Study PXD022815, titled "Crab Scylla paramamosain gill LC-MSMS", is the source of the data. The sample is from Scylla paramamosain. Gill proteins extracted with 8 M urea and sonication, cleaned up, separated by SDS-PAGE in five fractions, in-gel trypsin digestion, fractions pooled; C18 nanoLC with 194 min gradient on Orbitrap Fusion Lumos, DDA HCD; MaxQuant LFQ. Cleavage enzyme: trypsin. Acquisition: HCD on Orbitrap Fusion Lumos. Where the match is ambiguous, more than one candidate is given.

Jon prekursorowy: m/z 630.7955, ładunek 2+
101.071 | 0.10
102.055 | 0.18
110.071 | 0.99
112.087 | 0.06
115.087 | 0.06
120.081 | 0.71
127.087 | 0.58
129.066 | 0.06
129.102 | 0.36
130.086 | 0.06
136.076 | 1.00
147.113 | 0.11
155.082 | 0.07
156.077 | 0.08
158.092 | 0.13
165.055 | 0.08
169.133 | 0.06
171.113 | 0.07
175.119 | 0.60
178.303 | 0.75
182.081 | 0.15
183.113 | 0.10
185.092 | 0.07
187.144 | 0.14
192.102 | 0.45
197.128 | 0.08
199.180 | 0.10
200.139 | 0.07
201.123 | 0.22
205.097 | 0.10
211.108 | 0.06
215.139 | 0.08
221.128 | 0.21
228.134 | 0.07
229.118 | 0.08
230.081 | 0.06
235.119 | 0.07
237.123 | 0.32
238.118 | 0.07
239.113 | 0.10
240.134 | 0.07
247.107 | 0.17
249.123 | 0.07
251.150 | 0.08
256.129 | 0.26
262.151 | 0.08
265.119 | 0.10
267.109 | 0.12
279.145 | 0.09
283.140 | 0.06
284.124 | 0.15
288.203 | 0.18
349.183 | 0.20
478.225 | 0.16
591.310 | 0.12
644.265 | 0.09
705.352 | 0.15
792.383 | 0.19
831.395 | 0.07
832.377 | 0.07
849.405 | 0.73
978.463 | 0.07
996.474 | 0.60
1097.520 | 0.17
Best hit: YTFGSNLESSR (very strong)
Modifications: none
Formula: C54H81N15O20
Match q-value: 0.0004
From protein: Endothelin-converting enzyme 1 (O3P69_015381, A0AAW0T626)
Position in protein: 541-551
Species: Scylla paramamosain
Precursor neutral mass: 1259.576 Da
Matched peaks: imm(E) (102.06), imm(R-17) (112.09), imm(F) (120.08), imm(Y) (136.08), y1-17 (158.09), y1 (175.12), int(NL-28) (200.14), int(FG) (205.10), int(TF-28) (221.13), int(NL) (228.13), a2 (237.12), b2-18 (247.11), int(TF) (249.12), y2 (262.15), b2 (265.12), y3 (349.18), y4 (478.23), y5 (591.31), y6 (705.35), y7 (792.38), y8-18 (831.40), y8-17 (832.38), y8 (849.41), y9-18 (978.46), y9 (996.47), y10 (1097.52)